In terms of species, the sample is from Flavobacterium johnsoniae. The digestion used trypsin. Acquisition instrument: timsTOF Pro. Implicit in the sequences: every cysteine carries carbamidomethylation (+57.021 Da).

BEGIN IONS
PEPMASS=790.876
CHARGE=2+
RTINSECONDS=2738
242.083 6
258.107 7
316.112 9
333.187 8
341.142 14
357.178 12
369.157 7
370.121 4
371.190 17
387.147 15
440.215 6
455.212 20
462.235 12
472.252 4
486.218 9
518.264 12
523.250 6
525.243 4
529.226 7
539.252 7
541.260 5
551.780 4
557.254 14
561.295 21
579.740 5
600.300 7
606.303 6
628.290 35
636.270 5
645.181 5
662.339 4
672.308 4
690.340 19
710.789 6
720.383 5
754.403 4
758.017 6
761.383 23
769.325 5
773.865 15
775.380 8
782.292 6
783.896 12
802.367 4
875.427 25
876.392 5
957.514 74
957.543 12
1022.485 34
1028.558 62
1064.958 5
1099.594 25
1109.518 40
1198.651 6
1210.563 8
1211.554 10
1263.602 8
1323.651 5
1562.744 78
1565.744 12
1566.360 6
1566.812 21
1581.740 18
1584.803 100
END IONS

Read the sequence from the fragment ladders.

The neutral mass is 1579.737 Da for the 2+ precursor at m/z 790.876.

y series from the C-terminal end, starting value H2O + H+ (19.018):
y(n) 333.187: +314.169 = a gap consistent with K + W
y(n) 462.235: +129.048 = E
y(n) 561.295: +99.060 = V
y(n) 690.340: +129.045 = E
y(n) 761.383: +71.043 = A
y(n) 875.427: +114.044 = N
y(n) 1022.485: +147.058 = F
y(n) 1109.518: +87.033 = S
y(n) 1210.563: +101.045 = T
y(n) 1323.651: +113.088 = L/I
Final y -> MH+: 257.09 = a gap consistent with C(+57.02) + P, or E + Q

From a start of one proton (1.007), the b ions read from the N-terminal end:
b2 258.107: +257.100 = a gap consistent with A + W, or C(+57.02) + P, or E + Q
b3 371.190: +113.083 = L/I

Together the steps give <257.100>LTSFNAEVE<314.169>, with each open stretch written as its mass. L = Leu or Ile.

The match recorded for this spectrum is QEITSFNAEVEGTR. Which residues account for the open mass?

257.100 Da is QE, whose residues add up to 257.101.
314.169 Da is GTR, whose residues add up to 314.170.
Peptide mass: 1579.748 Da (calculated).

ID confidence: very strong
Peak identities:
| m/z | ion |
|---|---|
| 333.187 | y3 |
| 462.235 | y4 |
| 561.295 | y5 |
| 690.340 | y6 |
| 761.383 | y7 |
| 875.427 | y8 |
| 1022.485 | y9 |
| 1109.518 | y10 |
| 1210.563 | y11 |
| 1323.651 | y12 |
| 662.339 | y12 2+ |
| 258.107 | b2 |
| 371.190 | b3 |
| 455.212 | b4-NH3 |
| 541.260 | b5-H2O |
| 802.367 | b7-H2O |